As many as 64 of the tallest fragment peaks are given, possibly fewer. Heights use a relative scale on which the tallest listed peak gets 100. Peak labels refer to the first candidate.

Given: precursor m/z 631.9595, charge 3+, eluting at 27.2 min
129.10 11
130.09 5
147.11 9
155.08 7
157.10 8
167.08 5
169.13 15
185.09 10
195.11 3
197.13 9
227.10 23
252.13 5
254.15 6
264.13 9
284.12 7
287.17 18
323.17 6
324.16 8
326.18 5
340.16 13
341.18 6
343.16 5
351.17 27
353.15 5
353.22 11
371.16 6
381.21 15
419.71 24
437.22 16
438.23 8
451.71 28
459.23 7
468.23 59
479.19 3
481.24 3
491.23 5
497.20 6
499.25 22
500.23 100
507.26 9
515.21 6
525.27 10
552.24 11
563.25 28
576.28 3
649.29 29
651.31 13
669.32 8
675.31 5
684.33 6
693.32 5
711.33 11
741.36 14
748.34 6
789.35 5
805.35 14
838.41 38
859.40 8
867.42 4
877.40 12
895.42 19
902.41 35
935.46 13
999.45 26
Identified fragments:
129.10	y1-H2O
130.09	y1-NH3
147.11	y1
155.08	internal GP
157.10	a2
167.08	b2-H2O
169.13	internal PV-CO
185.09	b2
195.11	internal PP
197.13	internal PV
227.10	internal PE
252.13	internal PPG
254.15	a3
264.13	b3-H2O
284.12	internal GPE
287.17	y3-CH4SO
324.16	internal PEP
340.16	internal PGGQ
341.18	internal SPVG
351.17	y3
353.22	a4
371.16	internal SGPE
381.21	b4
419.71	y9-CH4SO++
437.22	internal PPGGQ
438.23	b5
451.71	y9++
468.23	y10-CH4SO++
491.23	y10-H2O++
499.25	y5-CH4SO
500.23	y10++
507.26	b6-H2O
525.27	b6
552.24	internal PGGQPD
563.25	y5
651.31	b8-H2O
669.32	b8
684.33	y7-CH4SO
741.36	y8-CH4SO
748.34	y7
805.35	y8
838.41	y9-CH4SO
867.42	a10
877.40	b10-H2O
895.42	b10
902.41	y9
935.46	y10-CH4SO
999.45	y10
Assignment: PSPVGSSGPEPPGGQPDGM(ox)K
Certainty: confident, 99%
Modifications: oxidation on M19; Monoisotopic mass: 1892.8574 Da; Matched intensity: 87%; Protein: CUGBP Elav-like family member 5 (CELF5, Q8N6W0); Location: 21-40; Measured neutral mass: 1892.857 Da; Order taken from the database: P1-S2, P3-V4, S7-G8, P9-E10, G14-Q15, P16-D17, G18-M19

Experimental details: The sample under study is from Homo sapiens. Digestion of the proteins employed trypsin. For these spectra the fragmentation method was HCD.